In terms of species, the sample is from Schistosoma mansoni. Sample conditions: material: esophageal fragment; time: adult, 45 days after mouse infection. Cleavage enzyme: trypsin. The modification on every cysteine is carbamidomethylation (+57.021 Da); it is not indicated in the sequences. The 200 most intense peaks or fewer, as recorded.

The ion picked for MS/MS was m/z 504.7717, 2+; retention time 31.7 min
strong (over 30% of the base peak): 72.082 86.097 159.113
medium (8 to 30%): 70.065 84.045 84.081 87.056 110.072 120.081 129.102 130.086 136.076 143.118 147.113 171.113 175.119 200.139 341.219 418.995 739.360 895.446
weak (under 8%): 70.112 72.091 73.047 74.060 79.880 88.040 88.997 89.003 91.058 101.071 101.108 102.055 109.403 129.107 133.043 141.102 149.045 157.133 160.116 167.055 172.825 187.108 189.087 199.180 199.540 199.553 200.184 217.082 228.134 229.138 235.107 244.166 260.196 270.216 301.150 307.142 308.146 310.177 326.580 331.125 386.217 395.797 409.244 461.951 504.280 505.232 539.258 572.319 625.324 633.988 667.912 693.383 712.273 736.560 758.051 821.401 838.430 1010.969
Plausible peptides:
- IGVNSEVYK - 99%
Modifications: none
Error: +0.1 ppm
Intensity explained: 57%
From protein: Mannose-6-phosphate isomerase (A0A3Q0KIY2)
Stretches of unproven order: S5-E6
Explained peaks: 147.113: y1; 310.177: y2; 409.244: y3; 625.324: y5; 739.360: y6; 838.430: y7; 895.446: y8; 171.113: b2; 129.102: y1-H2O; 130.086: y1-NH3; 821.401: y7-NH3; 143.118: a2; 189.087: SE-CO internal; 217.082: SE internal; 301.150: VNS internal; 331.125: NSE internal; 72.082: imm V; 84.045: imm E-H2O; 84.081: imm K-NH3; 86.097: imm L/I; 87.056: imm N; 101.108: imm K; 102.055: imm E; 136.076: imm Y